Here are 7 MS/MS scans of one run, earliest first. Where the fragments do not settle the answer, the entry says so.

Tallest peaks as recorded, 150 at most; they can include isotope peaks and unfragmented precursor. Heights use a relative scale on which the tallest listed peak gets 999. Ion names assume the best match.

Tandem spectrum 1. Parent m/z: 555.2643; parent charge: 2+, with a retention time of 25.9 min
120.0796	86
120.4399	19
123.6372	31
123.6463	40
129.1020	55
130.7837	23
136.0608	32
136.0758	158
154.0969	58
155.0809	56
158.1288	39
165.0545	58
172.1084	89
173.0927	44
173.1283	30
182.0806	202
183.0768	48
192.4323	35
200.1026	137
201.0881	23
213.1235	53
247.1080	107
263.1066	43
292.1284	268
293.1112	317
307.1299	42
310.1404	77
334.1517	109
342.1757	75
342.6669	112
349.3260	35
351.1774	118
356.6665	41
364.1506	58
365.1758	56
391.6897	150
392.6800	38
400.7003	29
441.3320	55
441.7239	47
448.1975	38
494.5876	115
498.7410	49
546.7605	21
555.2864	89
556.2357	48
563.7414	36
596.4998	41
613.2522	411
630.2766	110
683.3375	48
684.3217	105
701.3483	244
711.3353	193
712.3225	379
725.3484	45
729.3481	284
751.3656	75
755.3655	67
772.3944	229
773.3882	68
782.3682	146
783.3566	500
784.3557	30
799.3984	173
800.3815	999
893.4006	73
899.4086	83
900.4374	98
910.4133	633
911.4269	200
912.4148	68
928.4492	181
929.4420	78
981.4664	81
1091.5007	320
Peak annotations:
m/z 182.08: y(1)
m/z 310.14: y(2)
m/z 782.37: y(6)
m/z 391.69: y(6)^2+
m/z 910.41: y(7)
m/z 200.10: b(2)
m/z 729.35: b(6)
m/z 365.18: b(6)^2+
m/z 800.38: b(7)
m/z 400.70: b(7)^2+
m/z 928.45: b(8)
m/z 292.13: y(2)-18
m/z 293.11: y(2)-17
m/z 364.15: y(3)-17
m/z 893.40: y(7)-17
m/z 183.08: b(2)-17
m/z 711.34: b(6)-18
m/z 712.32: b(6)-17
m/z 356.67: b(6)-17^2+
m/z 783.36: b(7)-17
m/z 172.11: a(2)
m/z 701.35: a(6)
m/z 772.39: a(7)
m/z 136.08: imm(Y)
m/z 784.36: b(7)-17 iso1
Sequence: AQQRNMAQY (confidence 80%)
Neutral mass: 1108.514 Da

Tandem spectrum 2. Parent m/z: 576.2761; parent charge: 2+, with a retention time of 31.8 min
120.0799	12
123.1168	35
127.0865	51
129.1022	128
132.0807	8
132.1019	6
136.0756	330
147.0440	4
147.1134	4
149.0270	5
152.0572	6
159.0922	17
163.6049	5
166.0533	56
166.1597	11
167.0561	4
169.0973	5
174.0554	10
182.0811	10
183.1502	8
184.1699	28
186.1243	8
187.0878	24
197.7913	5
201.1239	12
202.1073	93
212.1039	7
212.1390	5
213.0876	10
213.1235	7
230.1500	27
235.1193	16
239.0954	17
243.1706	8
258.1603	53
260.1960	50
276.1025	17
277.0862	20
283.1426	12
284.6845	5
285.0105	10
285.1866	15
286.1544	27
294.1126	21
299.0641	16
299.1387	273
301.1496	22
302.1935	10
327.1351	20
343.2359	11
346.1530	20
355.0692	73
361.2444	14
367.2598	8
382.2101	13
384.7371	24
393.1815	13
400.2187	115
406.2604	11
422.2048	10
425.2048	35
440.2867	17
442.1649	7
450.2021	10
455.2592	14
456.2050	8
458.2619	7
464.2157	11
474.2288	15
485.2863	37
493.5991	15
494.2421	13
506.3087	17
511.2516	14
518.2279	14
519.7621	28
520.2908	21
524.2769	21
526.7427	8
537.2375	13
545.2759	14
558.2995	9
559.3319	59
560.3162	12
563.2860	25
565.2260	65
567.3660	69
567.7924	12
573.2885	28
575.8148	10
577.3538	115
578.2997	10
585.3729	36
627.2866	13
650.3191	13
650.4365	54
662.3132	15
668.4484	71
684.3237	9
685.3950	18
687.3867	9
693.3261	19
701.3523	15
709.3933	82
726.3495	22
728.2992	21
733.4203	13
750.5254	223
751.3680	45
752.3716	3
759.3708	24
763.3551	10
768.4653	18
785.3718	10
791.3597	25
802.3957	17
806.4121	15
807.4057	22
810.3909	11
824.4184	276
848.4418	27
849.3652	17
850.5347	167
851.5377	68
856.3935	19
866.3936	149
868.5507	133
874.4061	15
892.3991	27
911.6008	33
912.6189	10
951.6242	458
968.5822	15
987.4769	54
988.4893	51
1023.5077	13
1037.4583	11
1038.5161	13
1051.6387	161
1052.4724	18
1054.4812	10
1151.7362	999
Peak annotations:
m/z 166.05: y(1)
m/z 294.11: y(2)
m/z 393.18: y(3)
m/z 650.32: y(5)
m/z 751.37: y(6)
m/z 866.39: y(7)
m/z 1052.47: y(8)
m/z 526.74: y(8)^2+
m/z 286.15: b(2)
m/z 759.37: b(6)
m/z 276.10: y(2)-18
m/z 277.09: y(2)-17
m/z 802.40: y(7)-64
m/z 849.37: y(7)-17
m/z 518.23: y(8)-17^2+
m/z 258.16: a(2)
m/z 159.09: imm(W)
m/z 167.06: y(1) iso1
m/z 752.37: y(6) iso1
Sequence: VWDTKEVQM[Oxidation] (confidence 90%)
Modifications: oxidation on M9 | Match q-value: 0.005 | Protein: WD repeat-containing protein 11 (WDR11, Q9BZH6) | Position in protein: 776-784 | Organism: Homo sapiens | Neutral mass: 1150.538 Da | Order not shown by the fragments: K5-E6

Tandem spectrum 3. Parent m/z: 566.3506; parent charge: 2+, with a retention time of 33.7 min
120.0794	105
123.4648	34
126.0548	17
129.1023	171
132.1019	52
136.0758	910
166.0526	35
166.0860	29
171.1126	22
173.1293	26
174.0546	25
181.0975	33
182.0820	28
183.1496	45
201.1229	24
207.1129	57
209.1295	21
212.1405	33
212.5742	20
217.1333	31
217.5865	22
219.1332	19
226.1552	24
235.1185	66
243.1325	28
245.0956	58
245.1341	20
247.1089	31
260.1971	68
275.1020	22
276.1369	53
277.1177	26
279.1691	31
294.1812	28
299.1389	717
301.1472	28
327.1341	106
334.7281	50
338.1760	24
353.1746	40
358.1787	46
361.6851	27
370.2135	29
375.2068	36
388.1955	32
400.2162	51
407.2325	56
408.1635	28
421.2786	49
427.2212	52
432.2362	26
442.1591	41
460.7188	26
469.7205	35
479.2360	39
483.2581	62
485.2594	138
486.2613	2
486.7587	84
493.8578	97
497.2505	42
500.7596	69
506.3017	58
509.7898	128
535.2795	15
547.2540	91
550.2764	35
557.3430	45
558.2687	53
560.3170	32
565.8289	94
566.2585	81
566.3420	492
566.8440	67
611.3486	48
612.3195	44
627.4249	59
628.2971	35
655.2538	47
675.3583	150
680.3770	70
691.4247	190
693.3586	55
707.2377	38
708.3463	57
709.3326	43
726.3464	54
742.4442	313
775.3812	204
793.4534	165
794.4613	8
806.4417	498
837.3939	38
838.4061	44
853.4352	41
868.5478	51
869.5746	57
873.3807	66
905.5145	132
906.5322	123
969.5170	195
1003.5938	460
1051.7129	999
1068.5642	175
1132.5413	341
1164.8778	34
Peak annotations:
m/z 182.08: y(1)
m/z 680.38: y(5)
m/z 793.45: y(6)
m/z 906.53: y(7)
m/z 1003.59: y(8)
m/z 226.16: b(2)
m/z 209.13: b(2)-17
m/z 557.34: precursor-18^2+
m/z 136.08: imm(Y)
m/z 794.46: y(6) iso1
Sequence: KPILLRTQY (confidence 70%)
Neutral mass: 1130.687 Da
Another precursor seems to contribute: YYDGKVM[Oxidation]KL, 2+, precursor 566.79. Ions: y(1) 132.10, y(2) 260.20, b(2) 327.13, y(3) 407.23, b(3) 442.16, y(4) 506.30, b(6) 726.35, y(7) 806.44, b(7) 873.38

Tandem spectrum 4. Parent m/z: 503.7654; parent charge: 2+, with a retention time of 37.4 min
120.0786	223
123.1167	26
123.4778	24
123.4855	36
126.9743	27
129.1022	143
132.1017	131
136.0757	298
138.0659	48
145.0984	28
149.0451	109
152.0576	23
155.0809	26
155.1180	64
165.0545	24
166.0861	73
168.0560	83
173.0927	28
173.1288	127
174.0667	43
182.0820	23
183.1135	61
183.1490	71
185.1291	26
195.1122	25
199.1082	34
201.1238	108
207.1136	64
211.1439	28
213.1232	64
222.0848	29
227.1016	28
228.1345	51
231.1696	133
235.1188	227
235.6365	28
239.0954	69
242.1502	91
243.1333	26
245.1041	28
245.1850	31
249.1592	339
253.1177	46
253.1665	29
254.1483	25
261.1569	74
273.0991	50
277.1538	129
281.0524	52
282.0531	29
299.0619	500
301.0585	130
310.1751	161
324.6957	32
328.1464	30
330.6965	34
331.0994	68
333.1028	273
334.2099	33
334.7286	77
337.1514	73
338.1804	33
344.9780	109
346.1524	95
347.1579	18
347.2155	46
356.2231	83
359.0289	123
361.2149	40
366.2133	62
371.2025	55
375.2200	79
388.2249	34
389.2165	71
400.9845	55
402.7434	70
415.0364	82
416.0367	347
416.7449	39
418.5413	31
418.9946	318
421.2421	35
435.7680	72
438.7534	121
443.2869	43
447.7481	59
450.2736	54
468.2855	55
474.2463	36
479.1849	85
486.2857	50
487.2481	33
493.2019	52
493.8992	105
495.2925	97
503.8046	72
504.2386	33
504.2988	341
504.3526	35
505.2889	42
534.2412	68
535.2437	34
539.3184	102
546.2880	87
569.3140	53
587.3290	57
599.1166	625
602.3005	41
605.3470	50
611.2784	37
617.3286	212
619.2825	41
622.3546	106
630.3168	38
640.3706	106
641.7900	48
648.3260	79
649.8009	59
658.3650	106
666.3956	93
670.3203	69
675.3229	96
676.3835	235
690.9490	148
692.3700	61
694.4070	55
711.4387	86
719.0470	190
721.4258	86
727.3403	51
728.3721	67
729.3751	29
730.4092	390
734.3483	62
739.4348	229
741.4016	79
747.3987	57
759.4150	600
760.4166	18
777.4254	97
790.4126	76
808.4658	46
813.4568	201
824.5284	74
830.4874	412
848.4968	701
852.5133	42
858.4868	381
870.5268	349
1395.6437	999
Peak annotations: none made
Sequence: no reliable match
Neutral mass: 1005.516 Da

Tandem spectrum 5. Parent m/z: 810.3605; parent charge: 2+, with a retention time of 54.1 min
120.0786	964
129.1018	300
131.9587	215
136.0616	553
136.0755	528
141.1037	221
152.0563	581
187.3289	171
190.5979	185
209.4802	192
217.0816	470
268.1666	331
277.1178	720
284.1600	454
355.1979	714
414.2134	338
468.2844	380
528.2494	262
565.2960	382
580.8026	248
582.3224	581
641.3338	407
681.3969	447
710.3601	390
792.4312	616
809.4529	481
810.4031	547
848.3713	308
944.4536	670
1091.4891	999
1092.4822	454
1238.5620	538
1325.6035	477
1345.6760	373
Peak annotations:
m/z 414.21: b(3)
m/z 528.25: b(4)
m/z 641.33: b(5)
m/z 944.45: b(8)
m/z 1091.49: b(9)
m/z 1238.56: b(10)
m/z 1325.60: b(11)
m/z 277.12: y(2)-18
m/z 710.36: b(6)-18
m/z 217.08: int. SE
m/z 120.08: imm(F)
m/z 136.08: imm(Y)
Sequence: YIHNLSSEM[Oxidation]FSEF (confidence 95%)
Modifications: oxidation on M9 | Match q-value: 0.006 | Protein: Prolactin (PRL, P01236) | Position in protein: 56-68 | Organism: Homo sapiens | Neutral mass: 1618.706 Da | Order not shown by the fragments: Y1-H3, S6-E8, E12-F13

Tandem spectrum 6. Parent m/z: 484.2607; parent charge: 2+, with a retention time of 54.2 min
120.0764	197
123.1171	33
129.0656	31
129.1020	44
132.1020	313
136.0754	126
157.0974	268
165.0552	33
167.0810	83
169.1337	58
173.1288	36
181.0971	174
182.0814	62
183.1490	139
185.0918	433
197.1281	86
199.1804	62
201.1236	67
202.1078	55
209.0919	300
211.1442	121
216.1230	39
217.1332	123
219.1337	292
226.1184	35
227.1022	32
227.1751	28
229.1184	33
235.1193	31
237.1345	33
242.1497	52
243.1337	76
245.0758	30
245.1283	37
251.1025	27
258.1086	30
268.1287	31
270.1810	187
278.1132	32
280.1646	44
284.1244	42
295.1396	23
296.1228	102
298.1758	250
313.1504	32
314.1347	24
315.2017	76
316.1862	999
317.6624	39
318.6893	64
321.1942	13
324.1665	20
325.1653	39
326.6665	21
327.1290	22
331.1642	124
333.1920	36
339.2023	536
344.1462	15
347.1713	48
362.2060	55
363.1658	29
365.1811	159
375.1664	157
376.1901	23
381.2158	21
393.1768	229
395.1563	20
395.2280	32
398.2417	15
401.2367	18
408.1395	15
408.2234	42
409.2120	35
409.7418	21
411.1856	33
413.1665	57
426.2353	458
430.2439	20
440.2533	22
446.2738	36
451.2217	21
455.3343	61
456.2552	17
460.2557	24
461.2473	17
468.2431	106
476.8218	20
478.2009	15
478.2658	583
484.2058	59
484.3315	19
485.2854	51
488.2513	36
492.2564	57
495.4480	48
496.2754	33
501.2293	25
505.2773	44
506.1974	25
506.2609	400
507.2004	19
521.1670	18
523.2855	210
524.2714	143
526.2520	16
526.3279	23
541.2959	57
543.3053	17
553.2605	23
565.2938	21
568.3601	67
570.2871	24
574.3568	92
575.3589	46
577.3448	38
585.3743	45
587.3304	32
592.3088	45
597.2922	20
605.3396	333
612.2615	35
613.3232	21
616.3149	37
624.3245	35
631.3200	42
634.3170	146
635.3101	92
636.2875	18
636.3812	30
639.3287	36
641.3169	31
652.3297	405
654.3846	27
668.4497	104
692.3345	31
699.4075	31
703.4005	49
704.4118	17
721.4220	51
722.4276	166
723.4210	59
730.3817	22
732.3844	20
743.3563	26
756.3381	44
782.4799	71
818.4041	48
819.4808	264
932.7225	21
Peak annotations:
m/z 132.10: y(1)
m/z 219.13: y(2)
m/z 316.19: y(3)
m/z 654.38: y(6)
m/z 227.10: b(2)
m/z 314.13: b(3)
m/z 411.19: b(4)
m/z 524.27: b(5)
m/z 652.33: b(6)
m/z 201.12: y(2)-18
m/z 298.18: y(3)-18
m/z 426.24: y(4)-18
m/z 209.09: b(2)-18
m/z 296.12: b(3)-18
m/z 393.18: b(4)-18
m/z 506.26: b(5)-18
m/z 634.32: b(6)-18
m/z 818.40: b(8)-18
m/z 496.28: a(5)
m/z 295.14: int. QPS-18
m/z 313.15: int. QPS
m/z 339.20: int. PLQ
m/z 395.23: int. PSPL
m/z 523.29: int. PSPLQ
Sequence: EPSPLQPSL (confidence 98%)
Modifications: none | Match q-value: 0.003 | Protein: C-type lectin domain family 17, member A (CLEC17A, Q6ZS10) | Position in protein: 139-147 | Organism: Homo sapiens | Neutral mass: 966.507 Da | Order not shown by the fragments: E1-P2

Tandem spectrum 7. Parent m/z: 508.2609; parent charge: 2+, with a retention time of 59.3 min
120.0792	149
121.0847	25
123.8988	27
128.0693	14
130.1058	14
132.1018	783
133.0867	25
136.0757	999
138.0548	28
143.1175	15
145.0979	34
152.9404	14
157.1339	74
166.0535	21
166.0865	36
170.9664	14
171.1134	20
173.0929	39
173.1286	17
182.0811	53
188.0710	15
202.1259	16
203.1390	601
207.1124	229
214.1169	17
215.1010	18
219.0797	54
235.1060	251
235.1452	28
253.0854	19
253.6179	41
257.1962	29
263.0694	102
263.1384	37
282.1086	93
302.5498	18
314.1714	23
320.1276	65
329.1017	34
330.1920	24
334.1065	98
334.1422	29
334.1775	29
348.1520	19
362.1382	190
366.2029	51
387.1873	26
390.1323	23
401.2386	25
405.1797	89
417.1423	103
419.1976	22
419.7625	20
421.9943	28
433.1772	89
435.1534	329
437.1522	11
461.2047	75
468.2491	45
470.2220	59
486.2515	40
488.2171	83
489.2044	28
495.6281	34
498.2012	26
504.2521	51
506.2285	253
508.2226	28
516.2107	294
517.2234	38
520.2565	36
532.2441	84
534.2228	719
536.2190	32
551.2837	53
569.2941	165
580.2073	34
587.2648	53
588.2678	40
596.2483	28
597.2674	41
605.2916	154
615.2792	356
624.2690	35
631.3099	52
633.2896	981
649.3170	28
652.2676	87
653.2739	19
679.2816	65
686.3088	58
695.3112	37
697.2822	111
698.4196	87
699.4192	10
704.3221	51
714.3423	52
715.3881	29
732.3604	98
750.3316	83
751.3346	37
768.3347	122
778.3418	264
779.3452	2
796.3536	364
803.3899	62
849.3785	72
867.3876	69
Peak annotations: none made
Sequence: not identified
Neutral mass: 1014.507 Da

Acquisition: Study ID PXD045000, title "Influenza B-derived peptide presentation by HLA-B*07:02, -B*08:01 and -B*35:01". The sample analysed here came from Homo sapiens. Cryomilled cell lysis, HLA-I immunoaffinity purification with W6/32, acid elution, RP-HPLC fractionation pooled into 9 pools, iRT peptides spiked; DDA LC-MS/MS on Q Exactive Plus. Sample details: strain: C1R.B*35:01; material: B-lymphoblastoid cells; genotype: transfected with HLA-B*35:01; treatment: uninfected; extract: HLA class I peptides immunopurified with W6/32 antibody; fraction: pool 7. There was no protease digestion in this experiment.